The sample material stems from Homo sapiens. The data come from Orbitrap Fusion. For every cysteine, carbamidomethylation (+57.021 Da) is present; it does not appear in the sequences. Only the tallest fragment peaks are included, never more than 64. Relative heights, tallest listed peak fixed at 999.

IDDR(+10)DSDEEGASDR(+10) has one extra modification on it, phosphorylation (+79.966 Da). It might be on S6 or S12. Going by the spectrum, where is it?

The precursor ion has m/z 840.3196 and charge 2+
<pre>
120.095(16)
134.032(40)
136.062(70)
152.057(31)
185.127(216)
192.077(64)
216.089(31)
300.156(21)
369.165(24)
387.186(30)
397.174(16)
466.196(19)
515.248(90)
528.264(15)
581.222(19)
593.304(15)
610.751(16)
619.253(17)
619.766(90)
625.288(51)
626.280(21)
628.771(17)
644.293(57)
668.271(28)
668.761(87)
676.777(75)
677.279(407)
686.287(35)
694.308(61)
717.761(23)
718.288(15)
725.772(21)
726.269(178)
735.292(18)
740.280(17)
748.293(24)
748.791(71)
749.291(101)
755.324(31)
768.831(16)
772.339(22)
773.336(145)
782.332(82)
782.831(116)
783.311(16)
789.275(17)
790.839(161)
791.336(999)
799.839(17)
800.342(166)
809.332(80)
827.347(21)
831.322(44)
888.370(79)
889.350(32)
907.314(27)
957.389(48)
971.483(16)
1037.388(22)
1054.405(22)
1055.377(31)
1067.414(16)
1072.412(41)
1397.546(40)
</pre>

It is S6, and not S12, that fits y5 at 515.248, y7 at 773.336 and y8 at 888.370. The modification is located at S6, i.e. IDDR(+10)DS(ph)DEEGASDR(+10).

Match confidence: 0.99
Ions assigned:
  185.127 y1
  300.156 y2
  387.186 y3
  397.174 internal DDR(+10)
  515.248 y5
  619.766 y11-H3PO4++
  625.288 b5
  626.280 y6-H2O
  644.293 y6
  668.761 y11++
  677.279 y12-H3PO4++
  694.308 b6-H3PO4
  717.761 y12-NH3++
  726.269 y12++
  755.324 y7-H2O
  773.336 y7
  791.336 p-H3PO4++
  809.332 b7-H3PO4
  831.322 p-H2O++
  888.370 y8
  907.314 b7
  957.389 y9-H3PO4
  1055.377 y9
  1067.414 b9-H3PO4
  1072.412 y10-H3PO4
  1397.546 b13-H3PO4